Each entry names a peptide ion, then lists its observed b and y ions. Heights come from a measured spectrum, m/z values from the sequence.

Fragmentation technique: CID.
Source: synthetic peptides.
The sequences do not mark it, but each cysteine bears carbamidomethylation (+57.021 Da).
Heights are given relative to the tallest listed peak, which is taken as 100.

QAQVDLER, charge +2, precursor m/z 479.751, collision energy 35
532.273 → 100 [y4]
784.384 → 45 [b7]
655.341 → 41 [b6]
631.341 → 32 [y5]
759.400 → 27 [y6]
200.103 → 23 [b2]
304.162 → 23 [y2]
417.246 → 23 [y3]
427.230 → 14 [b4]
542.257 → 14 [b5]
175.119 → 9 [y1]
380.203 → 9 [y6^2]

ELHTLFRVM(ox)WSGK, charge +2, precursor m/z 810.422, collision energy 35
689.358 → 100 [y11^2]
745.900 → 50 [y12^2]
737.369 → 44 [b12^2]
1026.519 → 44 [y8]
1143.598 → 38 [b9]
723.349 → 31 [y6]
879.451 → 31 [y7]
1139.603 → 31 [y9]
1240.651 → 31 [y10]
380.193 → 25 [b3]
477.246 → 25 [y4]
594.325 → 25 [b5]
624.281 → 25 [y5]
996.562 → 25 [b8]
291.166 → 19 [y3]
481.241 → 19 [b4]
620.829 → 19 [y10^2]
708.858 → 19 [b11^2]
741.393 → 19 [b6]
897.494 → 19 [b7]
362.178 → 12 [y6^2]
498.785 → 12 [b8^2]
570.305 → 12 [y9^2]
572.303 → 12 [b9^2]
665.342 → 12 [b10^2]
1329.677 → 12 [b10]
1416.709 → 12 [b11]

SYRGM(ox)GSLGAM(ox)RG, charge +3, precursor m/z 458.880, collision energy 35
507.234 → 100 [y5]
434.703 → 33 [b8^2]
450.213 → 20 [y4]
620.318 → 16 [y6]
378.161 → 14 [b7^2]
254.121 → 13 [y5^2]
379.176 → 13 [y3]
310.663 → 12 [y6^2]
755.314 → 9 [b7]
498.732 → 6 [b10^2]
868.398 → 6 [b8]
562.769 → 3 [y11^2]
668.282 → 3 [b6]
225.610 → 2 [y4^2]
382.690 → 2 [y8^2]
407.204 → 2 [b3]
484.718 → 2 [y10^2]
572.250 → 2 [b11^2]
611.261 → 2 [b5]
232.140 → 1 [y2]
306.134 → 1 [b5^2]
354.179 → 1 [y7^2]

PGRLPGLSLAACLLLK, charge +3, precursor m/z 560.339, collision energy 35
788.470 → 100 [y7]
717.433 → 86 [y6]
481.793 → 78 [b10^2]
446.274 → 57 [b9^2]
710.411 → 40 [b14^2]
389.732 → 34 [b8^2]
766.953 → 34 [b15^2]
646.396 → 31 [y5]
551.339 → 27 [y10^2]
691.425 → 26 [b7]
517.311 → 23 [b11^2]
653.869 → 17 [b13^2]
778.457 → 17 [b8]
346.216 → 16 [b7^2]
451.281 → 13 [y8^2]
260.197 → 12 [y2]
394.739 → 12 [y7^2]
901.554 → 12 [y8]
891.541 → 10 [b9]
486.365 → 9 [y4]
424.267 → 7 [b4]
597.327 → 7 [b12^2]
373.281 → 6 [y3]
494.797 → 6 [y9^2]
762.968 → 5 [y14^2]
988.586 → 5 [y9]
359.220 → 4 [y6^2]
578.341 → 4 [b6]
289.674 → 3 [b6^2]
684.918 → 3 [y13^2]
791.479 → 3 [y15^2]
261.163 → 2 [b5^2]
323.701 → 2 [y5^2]
521.319 → 2 [b5]
628.376 → 2 [y12^2]
962.578 → 2 [b10]
311.183 → 1 [b3]

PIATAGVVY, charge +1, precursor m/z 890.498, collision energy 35
709.424 → 100 [b8]
610.356 → 77 [b7]
511.287 → 17 [b6]
454.266 → 11 [b5]
383.229 → 8 [b4]
282.181 → 7 [b3]
609.324 → 5 [y6]
680.361 → 4 [y7]
508.277 → 2 [y5]

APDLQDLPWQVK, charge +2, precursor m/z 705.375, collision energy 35
657.372 → 100 [y5]
885.483 → 50 [y7]
669.856 → 39 [y11^2]
770.456 → 38 [y6]
1013.541 → 33 [y8]
753.378 → 29 [b7]
640.294 → 26 [b6]
525.267 → 12 [b5]
284.124 → 11 [b3]
1126.625 → 11 [y9]
1164.568 → 10 [b10]
1241.652 → 10 [y10]
397.208 → 9 [b4]
1263.637 → 9 [b11]
560.319 → 6 [y4]
374.240 → 4 [y3]
1036.510 → 4 [b9]
246.181 → 3 [y2]
507.274 → 3 [y8^2]
850.430 → 2 [b8]
563.816 → 1 [y9^2]

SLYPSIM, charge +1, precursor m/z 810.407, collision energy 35
447.227 → 100 [y4]
661.356 → 74 [b6]
610.291 → 32 [y5]
263.142 → 4 [y2]
461.239 → 4 [b4]
548.271 → 4 [b5]
364.187 → 2 [b3]

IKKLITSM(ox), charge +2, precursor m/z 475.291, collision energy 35
708.396 → 100 [y6]
596.449 → 63 [b5]
467.217 → 49 [y4]
354.133 → 48 [y3]
418.749 → 44 [y7^2]
166.053 → 33 [y1]
253.085 → 31 [y2]
784.529 → 30 [b7]
483.365 → 23 [b4]
242.186 → 22 [b2]
697.497 → 22 [b6]
580.301 → 17 [y5]
836.491 → 14 [y7]
370.281 → 11 [b3]
392.768 → 6 [b7^2]

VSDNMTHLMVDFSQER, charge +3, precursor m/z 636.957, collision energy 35
861.882 → 100 [y14^2]
905.398 → 78 [y15^2]
781.348 → 58 [y6]
519.252 → 40 [y4]
880.416 → 35 [y7]
622.276 → 33 [b11^2]
666.321 → 30 [y5]
681.827 → 27 [y11^2]
515.228 → 23 [b9^2]
1029.449 → 20 [b9]
804.369 → 18 [y13^2]
432.220 → 14 [y3]
564.762 → 13 [b10^2]
440.712 → 12 [y7^2]
695.810 → 12 [b12^2]
506.232 → 11 [y8^2]
747.347 → 9 [y12^2]
739.326 → 7 [b13^2]
803.355 → 7 [b14^2]
898.409 → 7 [b8]
1011.456 → 7 [y8]
547.218 → 6 [b5]
1128.518 → 6 [b10]
333.664 → 5 [y5^2]
785.325 → 5 [b7]
867.877 → 5 [b15^2]
304.162 → 4 [y2]
391.177 → 4 [y6^2]
449.708 → 4 [b8^2]
1243.545 → 3 [b11]
187.108 → 2 [b2]
416.178 → 2 [b4]
562.774 → 2 [y9^2]
648.266 → 2 [b6]
302.135 → 1 [b3]
1124.541 → 1 [y9]

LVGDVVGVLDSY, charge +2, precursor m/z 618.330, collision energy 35
739.435 → 100 [b8]
497.224 → 68 [y4]
583.345 → 24 [b6]
596.293 → 23 [y5]
852.519 → 21 [b9]
653.314 → 20 [y6]
1054.578 → 16 [b11]
752.383 → 14 [y7]
484.277 → 12 [b5]
384.140 → 9 [y3]
967.546 → 8 [b10]
269.113 → 7 [y2]
851.451 → 7 [y8]
182.081 → 5 [y1]
385.208 → 4 [b4]
640.366 → 3 [b7]
1122.568 → 3 [y11]
1023.499 → 2 [y10]
213.160 → 1 [b2]
270.181 → 1 [b3]
966.478 → 1 [y9]

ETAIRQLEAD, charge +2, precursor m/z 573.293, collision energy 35
506.775 → 100 [b9^2]
941.505 → 88 [b8]
812.462 → 59 [b7]
731.368 → 53 [y6]
205.082 → 34 [y2]
334.124 → 23 [y3]
471.256 → 20 [b8^2]
915.489 → 19 [y8]
844.452 → 12 [y7]
699.378 → 9 [b6]
415.219 → 8 [b4]
447.209 → 8 [y4]
458.248 → 8 [y8^2]
302.135 → 6 [b3]
1012.542 → 6 [b9]
231.098 → 4 [b2]
406.735 → 4 [b7^2]
422.730 → 2 [y7^2]